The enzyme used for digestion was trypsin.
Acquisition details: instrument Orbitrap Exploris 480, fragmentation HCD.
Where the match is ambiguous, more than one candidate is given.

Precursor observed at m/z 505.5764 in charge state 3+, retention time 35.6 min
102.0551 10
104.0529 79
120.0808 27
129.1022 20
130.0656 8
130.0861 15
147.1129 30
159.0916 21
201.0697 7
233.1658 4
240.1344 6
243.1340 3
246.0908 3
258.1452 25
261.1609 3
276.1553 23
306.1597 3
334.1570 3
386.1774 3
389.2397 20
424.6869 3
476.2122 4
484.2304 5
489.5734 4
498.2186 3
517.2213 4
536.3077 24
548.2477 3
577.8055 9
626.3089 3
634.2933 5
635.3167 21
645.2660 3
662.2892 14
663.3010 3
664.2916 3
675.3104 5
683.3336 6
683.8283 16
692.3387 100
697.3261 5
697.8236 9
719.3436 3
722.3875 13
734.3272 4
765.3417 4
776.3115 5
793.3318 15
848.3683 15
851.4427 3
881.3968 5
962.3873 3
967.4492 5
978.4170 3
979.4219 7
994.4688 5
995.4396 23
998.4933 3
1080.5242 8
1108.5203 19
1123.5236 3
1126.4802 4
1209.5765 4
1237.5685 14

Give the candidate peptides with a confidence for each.
1. MNDRFEWFLEK (secure, 99%)

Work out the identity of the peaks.
692.3387 -> y10++ | 104.0529 -> imm. M | 147.1129 -> y1 | 120.0808 -> imm. F | 258.1452 -> y2-H2O | 536.3077 -> y4 | 276.1553 -> y2 | 159.0916 -> imm. W | 635.3167 -> y9++ | 129.1022 -> y1-H2O | 389.2397 -> y3 | 683.8283 -> y10-NH3++ | 130.0861 -> y1-NH3 | 793.3318 -> b6 | 722.3875 -> y5 | 102.0551 -> imm. E | 577.8055 -> y8++ | 130.0656 -> y2-NH3++ | 683.3336 -> y10-H2O++ | 776.3115 -> b6-NH3 | 517.2213 -> b4 | 233.1658 -> internal-FL-CO | 1126.4802 -> b8 | 243.1340 -> internal-LE | 548.2477 -> internal-DRFE | 261.1609 -> internal-FL | 386.1774 -> internal-NDR | 626.3089 -> y9-H2O++ | 664.2916 -> b5 | 962.3873 -> b7-NH3 | 334.1570 -> internal-WF | 306.1597 -> internal-WF-CO | 246.0908 -> b2 | 998.4933 -> y7

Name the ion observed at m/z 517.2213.
At m/z 517.2213 the ion is b4, which denotes the first 4 residues (MNDR), charge 1+.

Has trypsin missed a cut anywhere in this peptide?
Cleavage did not occur after R4; the total is 1.

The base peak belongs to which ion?
Ion: y10++. m/z: 692.3387. Corresponds to the last 10 residues (NDRFEWFLEK), charge 2+.